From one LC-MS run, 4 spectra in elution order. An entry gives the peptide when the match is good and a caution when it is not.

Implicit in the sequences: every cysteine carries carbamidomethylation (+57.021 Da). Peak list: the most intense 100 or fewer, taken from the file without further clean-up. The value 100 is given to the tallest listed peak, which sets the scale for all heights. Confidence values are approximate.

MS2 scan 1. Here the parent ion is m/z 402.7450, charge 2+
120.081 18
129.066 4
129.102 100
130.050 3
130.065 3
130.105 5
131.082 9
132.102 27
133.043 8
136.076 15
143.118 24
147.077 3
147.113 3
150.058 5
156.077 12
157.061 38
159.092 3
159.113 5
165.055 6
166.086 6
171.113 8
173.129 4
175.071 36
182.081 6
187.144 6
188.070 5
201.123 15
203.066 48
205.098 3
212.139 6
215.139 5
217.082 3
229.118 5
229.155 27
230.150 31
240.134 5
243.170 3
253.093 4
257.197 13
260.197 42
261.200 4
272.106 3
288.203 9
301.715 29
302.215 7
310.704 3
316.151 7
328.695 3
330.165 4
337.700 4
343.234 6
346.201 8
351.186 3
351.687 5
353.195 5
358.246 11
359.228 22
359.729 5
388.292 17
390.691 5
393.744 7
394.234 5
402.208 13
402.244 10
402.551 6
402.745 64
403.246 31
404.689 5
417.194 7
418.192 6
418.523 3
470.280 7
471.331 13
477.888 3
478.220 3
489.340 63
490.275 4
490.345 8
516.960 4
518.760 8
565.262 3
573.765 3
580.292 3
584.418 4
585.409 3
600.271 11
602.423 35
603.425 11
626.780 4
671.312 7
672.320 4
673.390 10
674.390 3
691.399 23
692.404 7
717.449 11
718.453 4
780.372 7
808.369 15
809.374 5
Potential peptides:
  SDITKKL | 95%
Matched intensity: 46% | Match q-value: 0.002 | From protein: Nucleolar RNA helicase 2 (DDX21, Q9NR30) | Location: 281-287
Labelled peaks:
- y1, 132.102
- a2, 175.071
- b2, 203.066
- y2-NH3, 243.170
- y2, 260.197
- y2 13C, 261.200
- y5^2+, 301.715
- y5^2+ 13C, 302.215
- b3, 316.151
- DIT internal, 330.165
- ITK internal, 343.234
- TKK internal, 358.246
- y6^2+, 359.228
- y6^2+ 13C, 359.729
- y3, 388.292
- prec-H2O^2+, 393.744
- prec-NH3^2+, 394.234
- prec^2+, 402.745
- prec^2+ 13C, 403.246
- b4, 417.194
- y4-H2O, 471.331
- y4, 489.340
- y4 13C, 490.345
- y5-H2O, 584.418
- y5, 602.423
- y5 13C, 603.425
- b6, 673.390
- b6 13C, 674.390
- y6, 717.449
- y6 13C, 718.453

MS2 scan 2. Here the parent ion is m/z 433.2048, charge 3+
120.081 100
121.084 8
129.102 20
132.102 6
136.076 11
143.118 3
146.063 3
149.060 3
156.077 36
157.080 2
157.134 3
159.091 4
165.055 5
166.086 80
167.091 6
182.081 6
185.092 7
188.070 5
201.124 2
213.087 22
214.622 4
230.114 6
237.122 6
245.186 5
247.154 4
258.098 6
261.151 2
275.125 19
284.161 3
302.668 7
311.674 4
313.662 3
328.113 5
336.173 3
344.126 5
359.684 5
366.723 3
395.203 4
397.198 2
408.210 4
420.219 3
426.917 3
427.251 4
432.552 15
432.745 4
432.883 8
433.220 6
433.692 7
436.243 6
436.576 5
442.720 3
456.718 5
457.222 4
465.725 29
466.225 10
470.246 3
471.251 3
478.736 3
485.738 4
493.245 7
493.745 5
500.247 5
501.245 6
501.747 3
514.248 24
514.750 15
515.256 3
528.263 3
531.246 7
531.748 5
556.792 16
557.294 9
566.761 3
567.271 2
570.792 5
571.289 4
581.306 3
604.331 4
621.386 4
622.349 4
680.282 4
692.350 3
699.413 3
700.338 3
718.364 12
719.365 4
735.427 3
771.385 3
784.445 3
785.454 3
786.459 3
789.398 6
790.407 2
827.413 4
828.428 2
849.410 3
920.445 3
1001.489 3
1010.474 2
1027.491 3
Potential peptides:
  HHSKLDPDMAF | 95%
Matched intensity: 45% | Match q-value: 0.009 | From protein: Procollagen-lysine,2-oxoglutarate 5-dioxygenase 1 (PLOD1, Q02809) | Location: 473-483
Labelled peaks:
- imm F, 120.081
- imm F 13C, 121.084
- y1, 166.086
- y1 13C, 167.091
- DP-CO internal, 185.092
- DP internal, 213.087
- y2, 237.122
- b2, 275.125
- DPD internal, 328.113
- PDM internal, 344.126
- b6^2+, 359.684
- b7^2+, 408.210
- b8-H2O^2+, 456.718
- b8-H2O^2+ 13C, 457.222
- b8^2+, 465.725
- b8^2+ 13C, 466.225
- b9^2+, 531.246
- b9^2+ 13C, 531.748
- b10^2+, 566.761
- b6, 718.364
- b6 13C, 719.365

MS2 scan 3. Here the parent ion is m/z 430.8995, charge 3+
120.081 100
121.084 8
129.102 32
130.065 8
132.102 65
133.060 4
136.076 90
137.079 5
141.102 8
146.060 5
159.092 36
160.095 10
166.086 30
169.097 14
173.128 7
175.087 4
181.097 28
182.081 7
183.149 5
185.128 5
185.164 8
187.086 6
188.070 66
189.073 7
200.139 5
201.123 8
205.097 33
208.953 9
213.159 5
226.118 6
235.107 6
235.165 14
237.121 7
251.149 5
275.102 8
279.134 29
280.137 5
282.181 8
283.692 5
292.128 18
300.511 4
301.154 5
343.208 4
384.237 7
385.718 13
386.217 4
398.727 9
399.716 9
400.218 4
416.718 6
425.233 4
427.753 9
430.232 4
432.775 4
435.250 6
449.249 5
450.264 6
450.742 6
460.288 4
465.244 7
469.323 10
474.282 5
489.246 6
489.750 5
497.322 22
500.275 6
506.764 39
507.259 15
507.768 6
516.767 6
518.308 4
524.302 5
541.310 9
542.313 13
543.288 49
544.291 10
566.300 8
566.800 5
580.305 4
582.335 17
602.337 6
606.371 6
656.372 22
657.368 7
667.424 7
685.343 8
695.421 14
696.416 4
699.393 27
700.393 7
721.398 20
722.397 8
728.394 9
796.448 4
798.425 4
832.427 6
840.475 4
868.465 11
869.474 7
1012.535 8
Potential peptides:
  YQKQHLVDFL | 95%
Matched intensity: 30% | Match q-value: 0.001 | From protein: Tyrosine--tRNA ligase, mitochondrial (YARS2, Q9Y2Z4) | Location: 177-186
Labelled peaks:
- imm F, 120.081
- imm F 13C, 121.084
- y1, 132.102
- imm Y, 136.076
- imm Y 13C, 137.079
- b2-NH3, 275.102
- b2, 292.128
- b6^2+, 399.716
- b6^2+ 13C, 400.218
- b7^2+, 449.249
- HLVD internal, 465.244
- b8^2+, 506.764
- b9^2+, 580.305
- b5, 685.343
- b6, 798.425
- b8, 1012.535

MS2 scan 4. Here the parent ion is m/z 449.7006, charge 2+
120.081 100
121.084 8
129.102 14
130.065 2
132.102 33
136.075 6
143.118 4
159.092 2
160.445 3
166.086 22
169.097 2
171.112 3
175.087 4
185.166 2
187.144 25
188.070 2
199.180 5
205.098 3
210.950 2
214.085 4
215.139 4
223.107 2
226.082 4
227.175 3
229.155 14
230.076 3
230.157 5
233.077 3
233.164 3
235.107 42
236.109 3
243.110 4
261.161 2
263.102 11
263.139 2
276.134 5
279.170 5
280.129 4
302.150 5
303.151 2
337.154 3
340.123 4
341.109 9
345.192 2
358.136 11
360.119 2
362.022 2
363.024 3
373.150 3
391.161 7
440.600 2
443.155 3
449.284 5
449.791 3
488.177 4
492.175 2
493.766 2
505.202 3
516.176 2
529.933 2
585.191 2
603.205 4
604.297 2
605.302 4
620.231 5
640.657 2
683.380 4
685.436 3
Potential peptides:
  DFQNDFL | 80%
Labelled peaks:
- imm F, 120.081
- imm F 13C, 121.084
- y1, 132.102
- ND internal, 230.076
- a2, 235.107
- a2 13C, 236.109
- QN internal, 243.110
- y2-H2O, 261.161
- b2, 263.102
- FQ internal, 276.134
- y2, 279.170
- QND internal, 358.136
- b3-H2O, 373.150
- b3, 391.161
- b4-NH3, 488.177
- b4, 505.202
- b5-NH3, 603.205
- b5, 620.231

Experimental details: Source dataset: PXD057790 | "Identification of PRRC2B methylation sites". Taxonomy: Homo sapiens. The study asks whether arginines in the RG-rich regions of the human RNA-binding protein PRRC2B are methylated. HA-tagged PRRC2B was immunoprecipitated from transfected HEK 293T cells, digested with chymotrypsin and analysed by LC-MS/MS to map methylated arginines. Sample conditions: strain: HEK 293T; extract: chymotrypsin digest. Proteolysis was carried out with chymotrypsin. Fragmentation by HCD; spectra measured on Q Exactive.